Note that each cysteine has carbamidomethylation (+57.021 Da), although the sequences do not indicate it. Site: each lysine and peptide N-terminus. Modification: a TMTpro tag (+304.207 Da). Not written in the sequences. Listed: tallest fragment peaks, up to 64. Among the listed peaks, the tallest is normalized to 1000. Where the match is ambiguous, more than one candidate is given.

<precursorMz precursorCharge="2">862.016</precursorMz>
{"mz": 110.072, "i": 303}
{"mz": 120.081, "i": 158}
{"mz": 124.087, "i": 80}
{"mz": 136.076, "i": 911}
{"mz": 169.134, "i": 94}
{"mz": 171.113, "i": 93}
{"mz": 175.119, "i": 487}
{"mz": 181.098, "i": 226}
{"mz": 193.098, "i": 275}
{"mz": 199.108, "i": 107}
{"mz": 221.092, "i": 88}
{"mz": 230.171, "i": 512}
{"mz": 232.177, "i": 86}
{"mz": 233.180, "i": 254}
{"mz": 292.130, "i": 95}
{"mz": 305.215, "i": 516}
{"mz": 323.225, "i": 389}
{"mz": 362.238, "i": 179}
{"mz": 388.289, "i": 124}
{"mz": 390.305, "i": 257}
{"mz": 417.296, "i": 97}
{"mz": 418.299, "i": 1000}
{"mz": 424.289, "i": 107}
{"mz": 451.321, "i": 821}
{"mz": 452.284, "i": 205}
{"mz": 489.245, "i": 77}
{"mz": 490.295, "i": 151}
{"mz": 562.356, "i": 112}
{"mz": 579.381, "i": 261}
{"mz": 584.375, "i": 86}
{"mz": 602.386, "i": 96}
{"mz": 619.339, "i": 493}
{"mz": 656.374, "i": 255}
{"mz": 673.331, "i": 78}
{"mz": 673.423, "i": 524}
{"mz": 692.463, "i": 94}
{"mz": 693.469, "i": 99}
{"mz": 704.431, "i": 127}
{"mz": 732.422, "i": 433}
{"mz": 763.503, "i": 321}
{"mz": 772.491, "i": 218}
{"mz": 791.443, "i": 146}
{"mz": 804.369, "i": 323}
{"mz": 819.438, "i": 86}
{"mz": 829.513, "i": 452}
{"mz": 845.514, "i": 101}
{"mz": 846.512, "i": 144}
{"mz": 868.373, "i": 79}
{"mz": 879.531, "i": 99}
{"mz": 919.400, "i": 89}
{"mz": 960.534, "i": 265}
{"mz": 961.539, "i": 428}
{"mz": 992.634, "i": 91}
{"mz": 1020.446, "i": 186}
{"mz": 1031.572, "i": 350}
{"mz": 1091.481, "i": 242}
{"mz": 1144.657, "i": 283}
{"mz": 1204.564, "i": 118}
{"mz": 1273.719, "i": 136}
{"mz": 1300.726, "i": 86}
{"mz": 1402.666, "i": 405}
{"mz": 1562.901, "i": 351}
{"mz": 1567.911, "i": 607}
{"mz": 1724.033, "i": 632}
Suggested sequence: GQEILDALQK (prob. 0.99)
PTMs: only the fixed ones
Monoisotopic mass: 1722.0173 Da
Backbone bonds with an ion: 9 of 9
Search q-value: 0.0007
Protein: Nesprin-1 (SYNE1, Q8NF91)
Location: 3002-3011
Protein's organism: Homo sapiens
Observed mass: 1722.017 Da
Order taken from the database: none
Fragment ions: y1 (451.32), y2 (579.38), y3 (692.46), y4 (763.50), b1 (362.24), b2 (490.30), b3 (619.34), b4 (732.42), b5 (845.51), b6 (960.53), b7 (1031.57), b8 (1144.66), y2-NH3 (562.36), a4 (704.43), cleaved tag (305.22)

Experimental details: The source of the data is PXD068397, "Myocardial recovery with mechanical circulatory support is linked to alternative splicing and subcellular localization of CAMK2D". The sample under study is from Homo sapiens. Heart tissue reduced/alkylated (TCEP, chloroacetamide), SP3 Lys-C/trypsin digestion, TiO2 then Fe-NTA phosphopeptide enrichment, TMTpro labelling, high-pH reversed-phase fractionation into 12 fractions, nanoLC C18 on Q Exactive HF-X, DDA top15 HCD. The digestion used trypsin. Instrument | Q Exactive HF-X. Multiply charged fragments may be listed at their singly charged m/z, since the data were charge-deconvoluted.